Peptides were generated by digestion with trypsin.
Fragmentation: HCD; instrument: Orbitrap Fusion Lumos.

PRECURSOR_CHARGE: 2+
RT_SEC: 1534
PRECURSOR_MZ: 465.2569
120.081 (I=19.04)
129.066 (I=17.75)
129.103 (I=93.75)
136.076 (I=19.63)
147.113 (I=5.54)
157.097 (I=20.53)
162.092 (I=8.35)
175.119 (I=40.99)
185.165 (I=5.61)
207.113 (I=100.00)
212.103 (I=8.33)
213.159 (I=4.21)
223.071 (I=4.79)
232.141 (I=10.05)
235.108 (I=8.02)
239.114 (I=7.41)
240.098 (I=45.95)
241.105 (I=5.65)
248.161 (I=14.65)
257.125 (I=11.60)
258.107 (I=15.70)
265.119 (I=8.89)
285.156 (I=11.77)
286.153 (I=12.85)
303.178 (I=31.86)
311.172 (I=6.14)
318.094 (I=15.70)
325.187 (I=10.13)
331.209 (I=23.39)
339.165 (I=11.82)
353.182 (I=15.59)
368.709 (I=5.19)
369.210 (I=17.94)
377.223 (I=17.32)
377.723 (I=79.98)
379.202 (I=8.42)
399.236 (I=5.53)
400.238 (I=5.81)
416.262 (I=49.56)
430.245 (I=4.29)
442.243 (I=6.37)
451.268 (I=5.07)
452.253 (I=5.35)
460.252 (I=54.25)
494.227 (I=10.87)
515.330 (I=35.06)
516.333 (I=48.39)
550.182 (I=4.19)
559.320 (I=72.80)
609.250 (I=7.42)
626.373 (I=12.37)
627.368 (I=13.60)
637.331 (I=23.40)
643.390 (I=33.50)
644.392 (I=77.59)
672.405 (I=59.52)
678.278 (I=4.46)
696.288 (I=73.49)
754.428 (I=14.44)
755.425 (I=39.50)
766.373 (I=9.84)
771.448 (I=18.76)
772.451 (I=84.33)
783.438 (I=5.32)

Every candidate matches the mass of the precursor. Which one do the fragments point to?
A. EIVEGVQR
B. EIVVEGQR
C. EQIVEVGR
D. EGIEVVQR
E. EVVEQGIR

Selected: C, EQIVEVGR. How many b and y ions match? 2 for A, 2 for B, 7 for C, 2 for D and 1 for E.

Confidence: confident, 99%
Fragment ions: 175.12 -> y1; 232.14 -> y2; 240.10 -> b2-H2O; 258.11 -> b2; 331.21 -> y3; 353.18 -> b3-H2O; 442.24 -> y4-H2O; 452.25 -> b4-H2O; 460.25 -> y4; 559.32 -> y5; 672.41 -> y6; 783.44 -> y7-NH3
Probably co-isolated: GVQQVLQR (2+, m/z 464.27): 157.10 -> b2; 285.16 -> b3; 303.18 -> y2; 416.26 -> y3; 515.33 -> y4; 643.39 -> y5; 771.45 -> y6